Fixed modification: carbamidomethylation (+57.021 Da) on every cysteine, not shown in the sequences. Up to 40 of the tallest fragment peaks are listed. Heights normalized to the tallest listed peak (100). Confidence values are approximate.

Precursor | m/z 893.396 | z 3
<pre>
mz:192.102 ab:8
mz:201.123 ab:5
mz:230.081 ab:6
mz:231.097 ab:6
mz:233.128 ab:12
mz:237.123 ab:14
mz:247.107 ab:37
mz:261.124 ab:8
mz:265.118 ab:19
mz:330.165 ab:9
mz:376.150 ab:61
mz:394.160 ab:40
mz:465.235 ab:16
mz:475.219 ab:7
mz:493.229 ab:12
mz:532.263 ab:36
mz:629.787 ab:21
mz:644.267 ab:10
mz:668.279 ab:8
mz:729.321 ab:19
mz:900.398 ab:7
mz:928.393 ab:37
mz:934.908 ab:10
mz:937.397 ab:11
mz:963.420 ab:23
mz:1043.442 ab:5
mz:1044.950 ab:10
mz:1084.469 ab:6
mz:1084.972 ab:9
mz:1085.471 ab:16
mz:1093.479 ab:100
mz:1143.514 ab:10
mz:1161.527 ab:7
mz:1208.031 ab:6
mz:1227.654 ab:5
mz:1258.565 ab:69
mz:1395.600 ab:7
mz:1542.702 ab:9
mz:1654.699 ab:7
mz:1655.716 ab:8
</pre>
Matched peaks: 532.263 -> y4; 1258.565 -> y11; 629.787 -> y11++; 1542.702 -> y13; 934.908 -> y16++; 963.420 -> y17++; 1044.950 -> y18++; 1093.479 -> y19++; 265.118 -> b2; 394.160 -> b3; 493.229 -> b4; 1084.469 -> y19-H2O++; 1084.972 -> y19-NH3++; 247.107 -> b2-H2O; 376.150 -> b3-H2O; 475.219 -> b4-H2O; 237.123 -> a2; 465.235 -> a4; 201.123 -> IS internal; 231.097 -> TE internal; 233.128 -> PY-CO internal; 261.124 -> PY internal; 330.165 -> TEV internal; 644.267 -> PYGPND internal; 1085.471 -> y19-NH3++ 13C
Sequence: YTEVPYGPNDFHPPCGISDWGNR (almost certain)
Monoisotopic mass: 2677.1656 Da
Matched intensity: 79%
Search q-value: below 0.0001
Order taken from the database: Y1-T2, P8-D10, F11-H12, P13-D19, W20-R23

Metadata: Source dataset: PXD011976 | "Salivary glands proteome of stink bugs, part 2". The biological source of the sample is Nezara viridula. Sample conditions: material: salivary glands; sex and stage: mature female; extract: soluble protein extract, trypsin digest. The digest was prepared with trypsin. Measured on Q Exactive Plus.